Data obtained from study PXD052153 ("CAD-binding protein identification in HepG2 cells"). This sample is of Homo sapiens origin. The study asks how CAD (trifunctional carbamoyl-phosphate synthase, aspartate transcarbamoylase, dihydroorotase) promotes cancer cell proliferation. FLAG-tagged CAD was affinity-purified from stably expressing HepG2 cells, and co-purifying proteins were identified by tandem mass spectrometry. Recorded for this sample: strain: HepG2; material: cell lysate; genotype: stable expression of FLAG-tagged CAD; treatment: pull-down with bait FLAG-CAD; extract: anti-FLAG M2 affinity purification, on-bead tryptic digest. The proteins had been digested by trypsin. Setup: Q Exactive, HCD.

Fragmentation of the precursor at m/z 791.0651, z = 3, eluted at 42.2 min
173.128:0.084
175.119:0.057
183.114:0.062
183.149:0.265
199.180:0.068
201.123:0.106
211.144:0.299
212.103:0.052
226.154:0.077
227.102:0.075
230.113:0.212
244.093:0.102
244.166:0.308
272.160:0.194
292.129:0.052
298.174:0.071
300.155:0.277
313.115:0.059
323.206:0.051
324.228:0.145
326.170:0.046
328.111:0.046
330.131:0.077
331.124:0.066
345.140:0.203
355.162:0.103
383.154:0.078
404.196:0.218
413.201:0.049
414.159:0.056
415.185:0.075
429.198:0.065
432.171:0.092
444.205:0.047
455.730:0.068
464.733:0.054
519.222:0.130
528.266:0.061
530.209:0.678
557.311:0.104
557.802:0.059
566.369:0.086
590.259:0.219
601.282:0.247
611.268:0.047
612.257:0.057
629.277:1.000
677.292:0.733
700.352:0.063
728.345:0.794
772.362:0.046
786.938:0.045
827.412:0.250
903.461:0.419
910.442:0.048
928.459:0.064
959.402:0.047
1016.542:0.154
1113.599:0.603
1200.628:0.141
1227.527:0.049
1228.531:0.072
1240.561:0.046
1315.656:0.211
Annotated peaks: int(VT-CO) 173.128 | int(VT-H2O) 183.114 | int(PL-CO) 183.149 | int(VT) 201.123 | int(PL) 211.144 | int(TQ-H2O) 212.103 | y2-H2O 226.154 | int(TQ) 230.113 | int(QD) 244.093 | y2 244.166 | a2 272.160 | int(SPL) 298.174 | b2 300.155 | int(QDS-H2O) 313.115 | int(PLI) 324.228 | int(DDV) 330.131 | int(QDS) 331.124 | int(TQD) 345.140 | y3 404.196 | int(DSPL) 413.201 | b3 415.185 | int(DDVV) 429.198 | int(TQDS) 432.171 | y4 519.222 | b4 530.209 | y5 590.259 | a5 601.282 | b5-H2O 611.268 | b5 629.277 | y6 677.292 | a6 700.352 | b6 728.345 | y7-H2O 772.362 | b7 827.412 | y8 903.461 | b8 928.459 | y9 1016.542 | y10 1113.599 | y11 1200.628 | b11-H2O 1240.561 | y12 1315.656
Ranked matches:
1) [Carbamidomethyl]-IEDDVVVTQDSPLILSADC[Carbamidomethyl]PK - 70%
2) IE[Carbamidomethyl]DDVVVTQDSPLILSADC[Carbamidomethyl]PK - 5%
Measured neutral mass: 2370.173 Da